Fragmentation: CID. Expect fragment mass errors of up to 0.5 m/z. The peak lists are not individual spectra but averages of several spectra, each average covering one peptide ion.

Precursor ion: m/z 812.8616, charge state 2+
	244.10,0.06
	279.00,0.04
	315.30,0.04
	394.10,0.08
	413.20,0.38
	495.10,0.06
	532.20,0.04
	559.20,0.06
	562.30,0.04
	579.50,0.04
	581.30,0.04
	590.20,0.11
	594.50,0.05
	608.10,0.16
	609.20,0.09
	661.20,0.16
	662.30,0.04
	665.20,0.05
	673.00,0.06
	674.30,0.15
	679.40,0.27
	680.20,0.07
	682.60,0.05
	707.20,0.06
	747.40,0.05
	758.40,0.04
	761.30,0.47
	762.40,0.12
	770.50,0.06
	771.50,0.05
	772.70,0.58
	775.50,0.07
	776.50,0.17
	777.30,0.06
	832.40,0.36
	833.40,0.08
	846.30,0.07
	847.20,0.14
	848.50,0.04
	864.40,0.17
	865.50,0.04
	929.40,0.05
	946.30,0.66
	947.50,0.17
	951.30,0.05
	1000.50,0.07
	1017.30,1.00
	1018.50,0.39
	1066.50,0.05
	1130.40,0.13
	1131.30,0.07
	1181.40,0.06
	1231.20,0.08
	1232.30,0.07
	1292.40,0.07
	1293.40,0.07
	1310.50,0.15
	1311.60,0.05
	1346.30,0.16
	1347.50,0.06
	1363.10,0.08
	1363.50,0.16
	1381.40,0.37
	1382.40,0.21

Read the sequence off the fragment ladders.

A neutral mass of 1623.709 Da follows from the precursor at m/z 812.8616 with charge 2+.

y fragments, read from the C-terminus, starting with one water and one proton (19.018):
y2 244.10: +225.08 = tentatively K/Q + P, order unknown
y3 315.30: +71.20 = A
y5 559.20: +243.90 = tentatively D + E, or F + P, or L/I + M, or M(+15.99) + P, order unknown
y6 674.30: +115.10 = D
y7 761.30: +87.00 = S
y8 832.40: +71.10 = A
y9 946.30: +113.90 = N
y10 1017.30: +71.00 = A
y11 1130.40: +113.10 = L/I
y13 1346.30: +215.90 = tentatively C + L/I, or D + T, or E + S, order unknown
The whole peptide (MH+) lies 278.42 above the last y ion, matching tentatively D + Y, or F + M, or M + M(+15.99), order unknown

b-ion series, N-terminus onward, starting at 1.007 (a proton):
b2 279.00: +277.99 = tentatively D + Y, or F + M, or M + M(+15.99), order unknown
b3 394.10: +115.10 = D
b4 495.10: +101.00 = T
b5 608.10: +113.00 = L/I
b6 679.40: +71.30 = A
b8 864.40: +185.00 = tentatively A + N, or G + K/Q, order unknown
b9 951.30: +86.90 = S
b10 1066.50: +115.20 = D
b11 1181.40: +114.90 = D
b12 1310.50: +129.10 = E
b13 1381.40: +70.90 = A
Beyond the last b ion, up to the whole peptide (MH+, less water): 225.31 = tentatively K/Q + P, order unknown

Result: [gap 277.99]DTLANASDDEA[gap 225.08], incomplete where a mass is shown. L stands for leucine or isoleucine, which have the same mass.

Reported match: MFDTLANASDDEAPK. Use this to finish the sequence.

277.99: MF, 278.109 by calculation
225.08: PK, 225.148 by calculation
Peptide mass: 1623.709 Da (calculated).

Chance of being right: 0.99
Fragment ions: y2+ at 244.10, b2+ at 279.00, y3+ at 315.30, b3+ at 394.10, b4+ at 495.10, y5+ at 559.20, b5-H2O+ at 590.20, b5+ at 608.10, b5+ isotope at 609.20, b6-H2O+ at 661.20, b6-H2O+ isotope at 662.30, y6+ at 674.30, b6+ at 679.40, y14++ at 747.40, y7+ at 761.30, y7+ isotope at 762.40, y8+ at 832.40, y8+ isotope at 833.40, b8-H2O+ at 846.30, b8-NH3+ at 847.20, b8+ at 864.40, b8+ isotope at 865.50, y9-NH3+ at 929.40, y9+ at 946.30, b9+ at 951.30, y10-NH3+ at 1000.50, y10+ at 1017.30, b10+ at 1066.50, y11+ at 1130.40, y11+ isotope at 1131.30, b11+ at 1181.40, b12-H2O+ at 1292.40, b12+ at 1310.50, b12+ isotope at 1311.60, y13+ at 1346.30, y13+ isotope at 1347.50, b13-H2O+ at 1363.50, b13+ at 1381.40, b13+ isotope at 1382.40